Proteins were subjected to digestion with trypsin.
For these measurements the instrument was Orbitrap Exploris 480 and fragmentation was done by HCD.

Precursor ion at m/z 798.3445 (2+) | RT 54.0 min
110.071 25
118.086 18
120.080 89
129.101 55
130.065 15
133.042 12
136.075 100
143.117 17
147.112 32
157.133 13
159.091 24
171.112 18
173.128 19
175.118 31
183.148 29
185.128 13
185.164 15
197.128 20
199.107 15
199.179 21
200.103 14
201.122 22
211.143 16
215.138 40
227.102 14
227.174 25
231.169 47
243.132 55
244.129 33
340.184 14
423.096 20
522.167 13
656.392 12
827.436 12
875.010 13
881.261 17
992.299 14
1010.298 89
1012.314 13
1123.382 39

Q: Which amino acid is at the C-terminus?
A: It is valine (V).

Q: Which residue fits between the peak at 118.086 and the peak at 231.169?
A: The interval measures 113.083 and matches leucine or isoleucine (L/I), residue mass 113.084.

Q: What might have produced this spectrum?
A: C(+57.02)DM(+15.99)VDDEELLELV (confident)

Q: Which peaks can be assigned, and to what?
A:
- 118.086: y1
- 133.042: a1
- 231.169: y2
- 423.096: b3
- 522.167: b4
- 881.261: b7
- 992.299: b8-H2O
- 1010.298: b8
- 1123.382: b9

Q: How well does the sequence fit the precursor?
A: The theoretical value, m/z 798.3444, yields a relative error of +0.1 ppm.